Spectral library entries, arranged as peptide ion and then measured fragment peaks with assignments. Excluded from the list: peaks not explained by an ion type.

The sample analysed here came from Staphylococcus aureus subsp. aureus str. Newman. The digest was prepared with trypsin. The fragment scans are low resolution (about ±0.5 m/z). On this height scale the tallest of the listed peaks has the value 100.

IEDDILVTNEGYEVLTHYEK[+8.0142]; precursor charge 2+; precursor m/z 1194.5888
447.2	8	y3
473.3	7	b4
568.5	8	b5-H2O
584.3	7	y4
586.4	16	b5
685.4	30	y5
699.4	7	b6
798.6	23	y6 or b7
845.9	8	y14²⁺
897.6	7	y7
902.0	8	y15²⁺
958.9	9	y16²⁺
1026.7	13	y8
1073.5	12	y18²⁺
1138.5	7	y19²⁺
1142.6	10	b10
1246.8	31	y10
1247.7	6	y10 isotope
1375.7	17	y11
1489.8	31	y12
1490.8	15	y12 isotope
1573.9	10	b14-NH3 or y13-NH3
1590.9	100	y13
1591.8	53	y13 isotope
1690.0	40	y14
1691.0	19	y14 isotope
1803.0	21	y15
1803.9	9	y15 isotope
Probability correct: 0.99

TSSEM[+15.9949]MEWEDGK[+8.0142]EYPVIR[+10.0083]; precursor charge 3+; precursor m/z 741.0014
490.4	9	y8²⁺
494.4	12	y4
606.4	8	y14³⁺
612.5	6	y10²⁺
657.3	6	y5
678.4	30	y16³⁺
705.3	13	y11²⁺
769.8	8	y12²⁺
786.4	8	y6
835.7	40	y13²⁺
908.9	26	y14²⁺
973.6	26	y15²⁺
979.5	5	y8
1017.1	100	y16²⁺
1051.6	5	y17-H2O²⁺
1060.7	5	y17²⁺
Probability correct: 0.85
Next best: TSSEMM[+15.9949]EWEDGK[+8.0142]EYPVIR[+10.0083] 0.15

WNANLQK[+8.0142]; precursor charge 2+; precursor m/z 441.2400
284.1	6	b2-NH3
301.2	4	b2
355.2	1	b3-NH3
372.3	1	b3
432.7	100	precursor-H2O²⁺
510.4	3	y4
581.4	19	y5
695.5	6	y6
710.5	2	b6-NH3
727.5	2	b6
Probability correct: 0.99